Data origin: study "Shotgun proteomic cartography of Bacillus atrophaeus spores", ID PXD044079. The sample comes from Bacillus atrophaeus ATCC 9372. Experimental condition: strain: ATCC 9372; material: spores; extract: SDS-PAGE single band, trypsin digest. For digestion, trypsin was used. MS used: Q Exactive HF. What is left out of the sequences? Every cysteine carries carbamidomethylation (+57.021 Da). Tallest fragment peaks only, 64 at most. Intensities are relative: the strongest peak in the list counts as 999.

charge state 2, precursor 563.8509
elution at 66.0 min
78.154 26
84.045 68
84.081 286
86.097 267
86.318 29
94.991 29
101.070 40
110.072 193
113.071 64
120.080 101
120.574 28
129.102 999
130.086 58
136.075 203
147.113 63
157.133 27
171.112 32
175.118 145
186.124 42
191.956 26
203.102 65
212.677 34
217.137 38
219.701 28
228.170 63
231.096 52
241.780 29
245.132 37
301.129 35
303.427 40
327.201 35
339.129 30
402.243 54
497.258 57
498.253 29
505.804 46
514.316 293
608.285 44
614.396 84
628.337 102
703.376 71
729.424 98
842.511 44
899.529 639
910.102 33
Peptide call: VKGIDNLLVR (99%)
Monoisotopic mass: 1125.6870 Da; Precursor mass error: +0.2 ppm; Intensity explained: 41%; Bond coverage: 6 of 9; From protein: GTP pyrophosphokinase (BATR1942_11530, A0ABM5LZJ3)
Peak annotations: 84.081 -> immonium K-NH3, 86.097 -> immonium L/I, 175.118 -> y1, 228.170 -> b2, 505.804 -> y9-NH3 2+, 514.316 -> y9 2+, 614.396 -> y5, 729.424 -> y6, 842.511 -> y7, 899.529 -> y8